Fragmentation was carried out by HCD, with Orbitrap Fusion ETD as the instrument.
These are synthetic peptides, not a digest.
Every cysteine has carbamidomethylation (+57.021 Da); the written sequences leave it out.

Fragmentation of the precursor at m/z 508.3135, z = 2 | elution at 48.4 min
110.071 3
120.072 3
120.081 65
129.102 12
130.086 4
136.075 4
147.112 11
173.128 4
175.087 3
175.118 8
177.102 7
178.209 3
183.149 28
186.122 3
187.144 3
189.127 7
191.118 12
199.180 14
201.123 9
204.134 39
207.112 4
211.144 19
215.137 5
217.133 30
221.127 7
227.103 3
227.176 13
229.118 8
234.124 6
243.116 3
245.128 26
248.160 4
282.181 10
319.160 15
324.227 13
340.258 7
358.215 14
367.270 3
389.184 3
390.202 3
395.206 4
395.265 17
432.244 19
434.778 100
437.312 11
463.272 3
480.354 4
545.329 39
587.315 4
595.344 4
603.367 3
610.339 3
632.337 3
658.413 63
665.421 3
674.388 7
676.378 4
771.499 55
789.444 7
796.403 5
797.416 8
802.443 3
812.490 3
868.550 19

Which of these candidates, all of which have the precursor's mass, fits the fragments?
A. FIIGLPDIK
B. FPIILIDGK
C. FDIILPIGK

Selected: B, FPIILIDGK.

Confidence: 99%
What each peak is: 147.112 = y1; 204.134 = y2; 319.160 = y3; 432.244 = y4; 545.329 = y5; 658.413 = y6; 771.499 = y7; 868.550 = y8; 434.778 = y8++; 245.128 = b2; 358.215 = b3; 812.490 = b7; 129.102 = y1-H2O; 130.086 = y1-NH3; 186.122 = y2-H2O; 217.133 = a2; 183.149 = internal PI-CO; 199.180 = internal II-CO; 201.123 = internal ID-CO; 211.144 = internal PI; 227.176 = internal II; 229.118 = internal ID; 324.227 = internal PII; 340.258 = internal IIL; 437.312 = internal PIIL; 665.421 = internal PIILID; 120.081 = immonium F